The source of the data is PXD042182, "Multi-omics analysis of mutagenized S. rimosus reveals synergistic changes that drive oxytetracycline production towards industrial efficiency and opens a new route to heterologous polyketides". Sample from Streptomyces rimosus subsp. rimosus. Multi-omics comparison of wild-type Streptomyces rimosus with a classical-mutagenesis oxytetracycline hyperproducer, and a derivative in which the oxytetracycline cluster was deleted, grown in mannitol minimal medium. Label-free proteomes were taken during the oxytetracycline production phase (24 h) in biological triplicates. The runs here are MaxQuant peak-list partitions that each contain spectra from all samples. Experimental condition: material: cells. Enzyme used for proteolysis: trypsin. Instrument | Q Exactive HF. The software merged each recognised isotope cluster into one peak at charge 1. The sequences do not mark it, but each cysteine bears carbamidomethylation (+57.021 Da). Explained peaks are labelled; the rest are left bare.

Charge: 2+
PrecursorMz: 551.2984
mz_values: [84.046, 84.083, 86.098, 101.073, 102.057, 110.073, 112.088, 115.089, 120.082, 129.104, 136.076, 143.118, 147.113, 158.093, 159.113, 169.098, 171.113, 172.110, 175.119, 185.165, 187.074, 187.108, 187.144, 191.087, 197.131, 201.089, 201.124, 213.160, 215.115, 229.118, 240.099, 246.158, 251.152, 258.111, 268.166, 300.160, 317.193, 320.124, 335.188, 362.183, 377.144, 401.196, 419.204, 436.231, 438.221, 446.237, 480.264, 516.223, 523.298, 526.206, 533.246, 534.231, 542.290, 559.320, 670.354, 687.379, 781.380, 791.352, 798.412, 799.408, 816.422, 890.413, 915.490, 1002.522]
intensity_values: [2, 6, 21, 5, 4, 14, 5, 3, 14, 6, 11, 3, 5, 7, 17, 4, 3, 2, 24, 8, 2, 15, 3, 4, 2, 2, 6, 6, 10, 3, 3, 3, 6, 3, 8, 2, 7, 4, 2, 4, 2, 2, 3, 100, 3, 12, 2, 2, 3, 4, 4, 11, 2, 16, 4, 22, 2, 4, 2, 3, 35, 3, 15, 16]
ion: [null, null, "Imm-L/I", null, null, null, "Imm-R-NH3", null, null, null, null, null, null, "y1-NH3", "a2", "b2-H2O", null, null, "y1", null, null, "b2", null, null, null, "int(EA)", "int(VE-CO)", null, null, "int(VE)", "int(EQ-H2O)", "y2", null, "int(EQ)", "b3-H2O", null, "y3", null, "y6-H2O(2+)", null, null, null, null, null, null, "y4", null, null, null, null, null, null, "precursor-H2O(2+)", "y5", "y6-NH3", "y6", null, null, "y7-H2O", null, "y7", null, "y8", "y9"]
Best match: VSVEQLEAAR
Conf.: 99%
Lower-ranked matches: none found
Formula: C46H80N14O17
Monoisotopic mass: 1100.5826 Da
Precursor mass error: -0.3 ppm
Matched intensity: 48%
Cleavages seen: 9 of 9
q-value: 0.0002
Precursor neutral mass: 1100.582 Da
Stretches of unproven order: none